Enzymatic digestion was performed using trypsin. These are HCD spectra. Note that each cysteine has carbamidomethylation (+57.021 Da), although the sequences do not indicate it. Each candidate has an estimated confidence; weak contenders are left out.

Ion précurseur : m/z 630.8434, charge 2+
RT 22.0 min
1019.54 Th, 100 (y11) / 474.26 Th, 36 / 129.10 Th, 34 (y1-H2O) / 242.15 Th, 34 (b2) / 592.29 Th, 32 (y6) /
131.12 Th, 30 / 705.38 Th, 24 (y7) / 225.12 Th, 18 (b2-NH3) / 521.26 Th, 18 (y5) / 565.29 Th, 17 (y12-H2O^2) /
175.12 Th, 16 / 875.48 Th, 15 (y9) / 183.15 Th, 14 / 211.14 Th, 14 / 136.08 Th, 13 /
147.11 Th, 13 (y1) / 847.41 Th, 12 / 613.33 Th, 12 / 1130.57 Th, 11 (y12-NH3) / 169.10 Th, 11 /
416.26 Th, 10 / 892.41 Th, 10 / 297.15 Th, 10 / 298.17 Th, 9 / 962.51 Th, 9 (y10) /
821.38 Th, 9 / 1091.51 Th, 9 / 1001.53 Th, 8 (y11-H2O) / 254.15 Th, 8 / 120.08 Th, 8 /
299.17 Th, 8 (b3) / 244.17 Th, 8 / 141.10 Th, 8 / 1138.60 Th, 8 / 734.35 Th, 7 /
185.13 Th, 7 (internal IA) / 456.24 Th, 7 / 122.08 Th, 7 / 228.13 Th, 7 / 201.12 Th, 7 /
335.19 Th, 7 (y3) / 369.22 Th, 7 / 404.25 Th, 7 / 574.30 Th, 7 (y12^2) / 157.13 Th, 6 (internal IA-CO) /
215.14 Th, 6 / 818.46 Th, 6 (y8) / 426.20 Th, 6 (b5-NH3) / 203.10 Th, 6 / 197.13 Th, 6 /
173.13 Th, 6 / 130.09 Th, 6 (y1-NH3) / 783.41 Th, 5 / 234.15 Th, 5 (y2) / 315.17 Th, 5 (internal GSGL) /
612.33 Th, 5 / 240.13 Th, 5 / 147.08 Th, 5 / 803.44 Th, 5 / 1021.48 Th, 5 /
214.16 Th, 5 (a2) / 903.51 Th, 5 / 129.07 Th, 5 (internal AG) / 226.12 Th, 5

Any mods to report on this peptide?
Modifications to report: none.

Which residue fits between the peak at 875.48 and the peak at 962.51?
Gap: 87.03 | Match: serine (S) | Residue mass: 87.03

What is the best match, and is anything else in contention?
* LQGSGLIAGETSK - 99%